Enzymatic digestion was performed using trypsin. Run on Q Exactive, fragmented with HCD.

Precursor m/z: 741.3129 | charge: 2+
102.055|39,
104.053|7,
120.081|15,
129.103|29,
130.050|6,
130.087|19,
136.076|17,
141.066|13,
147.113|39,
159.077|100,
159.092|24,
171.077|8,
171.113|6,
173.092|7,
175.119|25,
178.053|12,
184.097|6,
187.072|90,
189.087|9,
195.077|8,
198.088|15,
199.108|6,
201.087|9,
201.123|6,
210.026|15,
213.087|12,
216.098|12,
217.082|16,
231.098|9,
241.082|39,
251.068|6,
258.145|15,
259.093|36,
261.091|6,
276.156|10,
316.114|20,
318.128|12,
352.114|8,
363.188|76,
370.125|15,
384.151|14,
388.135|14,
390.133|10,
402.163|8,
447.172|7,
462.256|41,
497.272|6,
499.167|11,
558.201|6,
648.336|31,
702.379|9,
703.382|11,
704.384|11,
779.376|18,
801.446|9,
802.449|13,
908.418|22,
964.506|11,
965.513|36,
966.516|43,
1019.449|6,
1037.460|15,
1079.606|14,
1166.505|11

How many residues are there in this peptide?
Residue count: 12.

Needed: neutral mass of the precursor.
By the relation M = (m/z − 1.00728) × 2, M is 1480.611 Da.

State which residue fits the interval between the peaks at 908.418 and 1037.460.
The residue mass of glutamate (E) is 129.043, which matches the gap of 129.042.

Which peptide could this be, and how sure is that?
{"DAEEEEMWVSEK": "very high"}

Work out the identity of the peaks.
147.113 y1+; 276.156 y2+; 363.188 y3+; 462.256 y4+; 648.336 y5+; 779.376 y6+; 908.418 y7+; 1037.460 y8+; 1166.505 y9+; 187.072 b2+; 316.114 b3+; 129.103 y1-H2O+; 130.087 y1-NH3+; 258.145 y2-H2O+; 1019.449 y8-H2O+; 159.077 a2+; 173.092 int(AE-CO); 189.087 int(SE-CO); 201.087 int(AE); 217.082 int(SE); 231.098 int(EE-CO); 241.082 int(EE-H2O); 259.093 int(EE); 261.091 int(EM); 318.128 int(MW); 370.125 int(EEE-H2O); 388.135 int(EEE); 390.133 int(EEM); 447.172 int(EMW); 102.055 E immonium; 104.053 M immonium; 159.092 W immonium